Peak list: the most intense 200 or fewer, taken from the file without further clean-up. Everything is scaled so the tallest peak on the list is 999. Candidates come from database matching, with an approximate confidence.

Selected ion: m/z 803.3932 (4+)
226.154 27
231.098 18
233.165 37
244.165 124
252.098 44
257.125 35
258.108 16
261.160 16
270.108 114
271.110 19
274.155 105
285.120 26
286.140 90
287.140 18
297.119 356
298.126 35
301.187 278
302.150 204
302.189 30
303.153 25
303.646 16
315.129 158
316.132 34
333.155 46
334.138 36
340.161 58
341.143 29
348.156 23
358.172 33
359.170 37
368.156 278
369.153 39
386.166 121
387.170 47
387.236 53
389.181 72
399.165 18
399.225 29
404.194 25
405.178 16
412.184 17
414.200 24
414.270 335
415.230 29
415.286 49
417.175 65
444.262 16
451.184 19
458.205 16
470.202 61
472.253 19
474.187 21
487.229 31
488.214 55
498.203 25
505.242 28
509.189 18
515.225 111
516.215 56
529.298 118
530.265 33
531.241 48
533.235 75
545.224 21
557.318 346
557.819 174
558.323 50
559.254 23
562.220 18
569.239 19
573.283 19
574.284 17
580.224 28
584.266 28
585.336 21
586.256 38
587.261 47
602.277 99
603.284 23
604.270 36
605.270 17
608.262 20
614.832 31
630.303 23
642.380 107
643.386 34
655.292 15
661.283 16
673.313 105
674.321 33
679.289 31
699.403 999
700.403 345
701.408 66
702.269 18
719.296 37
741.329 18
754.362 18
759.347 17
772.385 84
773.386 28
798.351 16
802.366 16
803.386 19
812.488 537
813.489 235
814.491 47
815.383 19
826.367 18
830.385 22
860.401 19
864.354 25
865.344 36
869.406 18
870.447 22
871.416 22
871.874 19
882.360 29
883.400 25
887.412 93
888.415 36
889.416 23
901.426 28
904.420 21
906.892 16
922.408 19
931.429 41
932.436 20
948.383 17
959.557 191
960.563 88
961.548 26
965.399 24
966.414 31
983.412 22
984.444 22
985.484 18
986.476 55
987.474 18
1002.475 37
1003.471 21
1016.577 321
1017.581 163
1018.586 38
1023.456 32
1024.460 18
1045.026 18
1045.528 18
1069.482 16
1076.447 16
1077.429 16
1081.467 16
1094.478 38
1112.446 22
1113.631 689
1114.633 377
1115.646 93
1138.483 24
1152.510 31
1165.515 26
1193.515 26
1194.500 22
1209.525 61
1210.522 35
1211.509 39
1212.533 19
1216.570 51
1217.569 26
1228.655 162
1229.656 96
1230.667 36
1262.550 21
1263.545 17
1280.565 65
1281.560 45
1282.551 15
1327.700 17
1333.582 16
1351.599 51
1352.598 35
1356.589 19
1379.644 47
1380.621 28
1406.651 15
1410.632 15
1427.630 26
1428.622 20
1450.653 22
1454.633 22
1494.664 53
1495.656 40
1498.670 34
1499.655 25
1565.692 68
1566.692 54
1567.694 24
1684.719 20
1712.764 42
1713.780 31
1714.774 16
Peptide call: EANAFADYTEVKDTEGAAVDPGFLGLDIGPK - confident, 99%
PTMs: none
Molecular formula: C143H216N34O50
Precursor mass error: +1.0 ppm
Bonds covered: 23 of 30
From protein: Phosphoglycerate kinase (pgk, Q8DVV2)
Protein positions: 272-302
Precursor neutral mass: 3209.544 Da
Residues whose order the peaks leave open: E1-N3, K12-D13, T14-E15, G16-A17, A18-V19, P30-K31
Peak assignments:
226.154 y2-H2O
231.098 internal-TE
233.165 internal-FL-CO
244.165 y2
257.125 internal-ANA
258.108 internal-EGA
261.160 internal-FL
270.108 internal-DPG
271.110 internal-DPG M+1
286.140 internal-AVD
287.140 internal-AVD M+1
297.119 b3-H2O
301.187 y3
302.150 internal-PGF
302.189 y3 M+1
303.153 internal-PGF M+1
315.129 b3
316.132 b3 M+1
333.155 internal-NAF
334.138 internal-FAD
358.172 a4
368.156 b4-H2O
386.166 b4
387.170 b4 M+1
399.225 internal-LGLD
404.194 internal-ANAF
405.178 internal-AFAD
414.270 y4
415.230 internal-PGFL
417.175 internal-DPGF
451.184 internal-ADYT
472.253 internal-PGFLG
505.242 a5
509.189 internal-DYTE
515.225 b5-H2O
529.298 y5
533.235 b5
557.318 y11++
557.819 y11++ M+1
558.323 y11++ M+2
585.336 internal-PGFLGL
586.256 b6-H2O
604.270 b6
605.270 b6 M+1
614.832 y12++
642.380 y6
643.386 y6 M+1
699.403 y7
700.403 y7 M+1
701.408 y7 M+2
702.269 b7-NH3
719.296 b7
803.386 precursor++++
812.488 y8
813.489 y8 M+1
814.491 y8 M+2
864.354 b8-H2O
870.447 y18-NH3++
882.360 b8
906.892 b17++
959.557 y9
960.563 y9 M+1
965.399 b9-H2O
983.412 b9
1016.577 y10
1017.581 y10 M+1
1018.586 y10 M+2
1112.446 b10
1113.631 y11
1114.633 y11 M+1
1115.646 y11 M+2
1193.515 b11-H2O
1194.500 b11-NH3
1211.509 b11
1228.655 y12
1229.656 y12 M+1
1230.667 y12 M+2
1454.633 b13
1684.719 b15

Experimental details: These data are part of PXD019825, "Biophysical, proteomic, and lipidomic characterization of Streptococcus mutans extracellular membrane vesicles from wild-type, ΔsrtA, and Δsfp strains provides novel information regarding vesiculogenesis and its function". Taxon: Streptococcus mutans serotype C. Experimental condition: material: cytoplasmic membrane; medium: Terleckyj defined medium; genotype: srtA deletion. Peptides were produced with trypsin as the protease. The data come from Q Exactive HF.